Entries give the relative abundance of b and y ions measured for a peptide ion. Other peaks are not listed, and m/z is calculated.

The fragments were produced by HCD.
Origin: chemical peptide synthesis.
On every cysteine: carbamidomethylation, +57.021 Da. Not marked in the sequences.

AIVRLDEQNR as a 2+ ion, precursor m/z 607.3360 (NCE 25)
[175.119, 260] = y1+
[185.128, 110] = b2+
[284.197, 50] = b3+
[289.162, 40] = y2+
[417.220, 390] = y3+
[440.298, 90] = b4+
[463.259, 30] = b8++
[515.275, 50] = y8++
[546.263, 1000] = y4+
[553.382, 60] = b5+
[661.290, 130] = y5+
[668.409, 980] = b6+
[774.374, 150] = y6+
[797.452, 360] = b7+
[925.510, 110] = b8+
[1039.553, 190] = b9+

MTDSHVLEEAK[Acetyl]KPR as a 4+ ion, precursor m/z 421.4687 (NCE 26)
[175.119, 10] = y1+
[233.095, 20] = b2+
[272.172, 90] = y2+
[285.690, 30] = y4++
[321.208, 90] = y5++
[385.730, 50] = y6++
[400.267, 70] = y3+
[416.907, 100] = y10+++
[445.917, 250] = y11+++
[450.251, 50] = y7++
[484.260, 300] = y12+++
[506.793, 180] = y8++
[517.942, 1000] = y13+++
[556.327, 130] = y9++
[570.372, 60] = y4+
[572.213, 10] = b5+
[624.857, 50] = y10++
[641.409, 40] = y5+
[668.373, 100] = y11++
[725.886, 30] = y12++
[770.452, 30] = y6+
[899.495, 20] = y7+
[1012.579, 10] = y8+

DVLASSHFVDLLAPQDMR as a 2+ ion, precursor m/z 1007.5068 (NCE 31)
[175.119, 170] = y1+
[215.103, 340] = b2+
[306.159, 1000] = y2+
[328.187, 410] = b3+
[399.224, 220] = b4+
[421.186, 70] = y3+
[486.256, 50] = b5+
[549.245, 30] = y4+
[573.288, 30] = b6+
[646.298, 860] = y5+
[710.347, 280] = b7+
[717.335, 650] = y6+
[721.366, 190] = y12++
[764.882, 60] = y13++
[808.398, 100] = y14++
[830.419, 340] = y7+
[843.917, 150] = y15++
[857.415, 380] = b8+
[900.459, 190] = y16++
[943.503, 600] = y8+
[949.993, 60] = y17++
[956.484, 220] = b9+
[1058.530, 540] = y9+
[1071.510, 310] = b10+
[1157.598, 780] = y10+
[1184.595, 210] = b11+
[1297.679, 180] = b12+
[1304.667, 720] = y11+
[1368.716, 200] = b13+
[1441.726, 260] = y12+
[1528.758, 180] = y13+
[1615.790, 220] = y14+
[1686.827, 110] = y15+
[1708.854, 50] = b16+

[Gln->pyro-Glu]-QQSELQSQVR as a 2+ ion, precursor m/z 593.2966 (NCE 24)
[175.119, 240] = y1+
[240.098, 200] = b2+
[274.187, 210] = y2+
[327.130, 220] = b3+
[365.714, 40] = y6++
[402.246, 160] = y3+
[430.235, 20] = y7++
[456.173, 660] = b4+
[473.751, 140] = y8++
[489.278, 950] = y4+
[569.257, 350] = b5+
[617.337, 1000] = y5+
[697.315, 80] = b6+
[730.421, 680] = y6+
[784.347, 70] = b7+
[859.463, 120] = y7+
[912.406, 10] = b8+
[946.495, 130] = y8+
[1011.474, 70] = b9+

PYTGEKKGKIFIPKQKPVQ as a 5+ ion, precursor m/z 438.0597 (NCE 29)
[147.076, 1000] = y1+
[246.145, 50] = y2+
[261.123, 400] = b2+
[300.179, 60] = y5++
[330.519, 110] = b9+++
[343.198, 360] = y3+
[362.171, 160] = b3+
[368.213, 220] = b10+++
[402.716, 60] = b7++
[412.753, 680] = y7++
[417.236, 350] = b11+++
[419.193, 100] = b4+
[454.931, 910] = b12+++
[469.295, 120] = y8++
[471.293, 270] = y4+
[487.282, 210] = b13+++
[495.274, 290] = b9++
[529.980, 60] = b14+++
[542.829, 310] = y9++
[547.019, 50] = y14+++
[548.235, 120] = b5+
[572.666, 90] = b15+++
[599.351, 220] = y5+
[609.040, 190] = y16+++
[615.365, 120] = b16+++
[625.351, 460] = b11++
[642.723, 230] = y17+++
[681.893, 510] = b12++
[691.930, 50] = y12++
[727.446, 90] = y6+
[730.419, 50] = b13++
[824.499, 310] = y7+

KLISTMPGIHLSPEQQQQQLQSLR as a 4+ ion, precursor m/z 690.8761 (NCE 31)
[175.119, 330] = y1+
[242.186, 110] = b2+
[252.150, 20] = y4++
[288.203, 150] = y2+
[308.692, 40] = y5++
[337.699, 30] = b6++
[355.270, 190] = b3+
[372.722, 20] = y6++
[375.235, 730] = y3+
[426.913, 10] = b12+++
[436.751, 20] = y7++
[442.302, 50] = b4+
[459.264, 10] = b13+++
[500.780, 20] = y8++
[502.278, 30] = b14+++
[503.294, 920] = y4+
[539.807, 290] = b10++
[543.350, 200] = b5+
[544.964, 30] = b15+++
[587.650, 40] = b16+++
[596.350, 220] = b11++
[616.378, 970] = y5+
[630.336, 60] = b17+++
[639.866, 790] = b12++
[673.023, 30] = b18+++
[674.391, 360] = b6+
[688.392, 90] = b13++
[693.360, 20] = y11++
[696.371, 20] = y18+++
[715.709, 30] = b19+++
[744.436, 1000] = y6+
[752.913, 840] = b14++
[753.404, 710] = b20+++
[816.943, 450] = b15++
[828.465, 20] = b8+
[840.439, 30] = y22+++
[872.495, 840] = y7+
[880.972, 230] = b16++
[941.549, 120] = b9+
[945.001, 100] = b17++
[1000.553, 330] = y8+
[1009.030, 40] = b18++
[1073.060, 30] = b19++
[1078.608, 70] = b10+
[1128.612, 50] = y9+
[1129.602, 30] = b20++
[1191.692, 80] = b11+
[1256.671, 10] = y10+
[1278.724, 160] = b12+
[1504.819, 20] = b14+

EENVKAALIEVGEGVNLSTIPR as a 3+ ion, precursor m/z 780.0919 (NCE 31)
[175.119, 190] = y1+
[259.092, 70] = b2+
[272.172, 980] = y2+
[373.135, 100] = b3+
[385.256, 210] = y3+
[472.204, 210] = b4+
[484.774, 40] = b9++
[486.303, 260] = y4+
[549.295, 190] = b10++
[573.336, 800] = y5+
[598.830, 50] = b11++
[600.299, 30] = b5+
[627.340, 70] = b12++
[671.336, 60] = b6+
[686.420, 320] = y6+
[742.373, 190] = b7+
[800.462, 1000] = y7+
[855.457, 380] = b8+
[883.470, 90] = b17++
[899.531, 170] = y8+
[956.552, 730] = y9+
[968.541, 290] = b9+
[1085.595, 210] = y10+
[1097.584, 390] = b10+
[1142.616, 610] = y11+
[1196.652, 90] = b11+
[1241.685, 110] = y12+
[1253.674, 70] = b12+
[1370.727, 70] = y13+

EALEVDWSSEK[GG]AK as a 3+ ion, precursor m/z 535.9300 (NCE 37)
[147.113, 150] = y1+
[201.087, 220] = b2+
[218.150, 180] = y2+
[314.171, 220] = b3+
[338.685, 20] = y5++
[443.214, 150] = b4+
[460.288, 490] = y3+
[475.241, 30] = y7++
[532.754, 20] = y8++
[542.282, 30] = b5+
[589.330, 280] = y4+
[657.309, 40] = b6+
[676.362, 830] = y5+
[763.394, 1000] = y6+
[949.474, 240] = y7+
[1064.501, 220] = y8+
[1163.569, 50] = y9+